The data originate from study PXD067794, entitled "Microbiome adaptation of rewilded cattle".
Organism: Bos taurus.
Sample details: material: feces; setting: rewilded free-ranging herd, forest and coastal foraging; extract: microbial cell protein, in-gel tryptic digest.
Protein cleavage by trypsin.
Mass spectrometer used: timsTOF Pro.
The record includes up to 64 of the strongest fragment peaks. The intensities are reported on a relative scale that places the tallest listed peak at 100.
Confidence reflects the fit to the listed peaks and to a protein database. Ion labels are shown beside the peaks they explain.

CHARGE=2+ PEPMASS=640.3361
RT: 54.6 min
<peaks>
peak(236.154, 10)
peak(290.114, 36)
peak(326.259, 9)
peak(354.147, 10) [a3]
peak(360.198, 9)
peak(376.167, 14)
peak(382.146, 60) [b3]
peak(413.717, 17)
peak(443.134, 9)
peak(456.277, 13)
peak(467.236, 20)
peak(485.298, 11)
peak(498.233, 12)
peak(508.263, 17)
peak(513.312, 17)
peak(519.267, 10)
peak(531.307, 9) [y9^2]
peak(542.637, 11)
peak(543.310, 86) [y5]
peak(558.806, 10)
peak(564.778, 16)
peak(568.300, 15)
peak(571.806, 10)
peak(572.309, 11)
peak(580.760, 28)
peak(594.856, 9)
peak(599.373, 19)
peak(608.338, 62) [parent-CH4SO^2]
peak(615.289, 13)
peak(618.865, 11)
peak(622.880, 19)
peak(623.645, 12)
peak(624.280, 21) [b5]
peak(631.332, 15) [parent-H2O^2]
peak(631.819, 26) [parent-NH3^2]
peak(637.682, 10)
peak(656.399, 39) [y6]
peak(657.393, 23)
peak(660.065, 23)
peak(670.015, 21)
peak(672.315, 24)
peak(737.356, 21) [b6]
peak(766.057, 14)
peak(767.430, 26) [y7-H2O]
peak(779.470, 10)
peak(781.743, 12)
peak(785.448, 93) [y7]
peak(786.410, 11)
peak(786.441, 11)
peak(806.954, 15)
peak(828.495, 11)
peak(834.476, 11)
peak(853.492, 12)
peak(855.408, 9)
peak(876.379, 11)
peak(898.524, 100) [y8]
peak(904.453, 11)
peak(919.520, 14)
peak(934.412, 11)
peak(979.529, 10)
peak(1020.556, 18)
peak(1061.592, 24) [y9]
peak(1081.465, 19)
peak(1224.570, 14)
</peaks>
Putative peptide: M[+15.9949]AYLQ[+0.9840]IPDIAK
Reliability: secure, 99%
Elemental formula: C58H94N12O18S
Monoisotopic mass: 1278.6530 Da
Intensity explained: 45%
Backbone bonds with an ion: 5 of 10
Protein: Calcium-activated chloride channel regulator 1 (CLCA1, F1MGZ5)
Species: Bos taurus
Neutral mass: 1278.658 Da
Order not fixed by the main ion series: M1-A2, P7-K11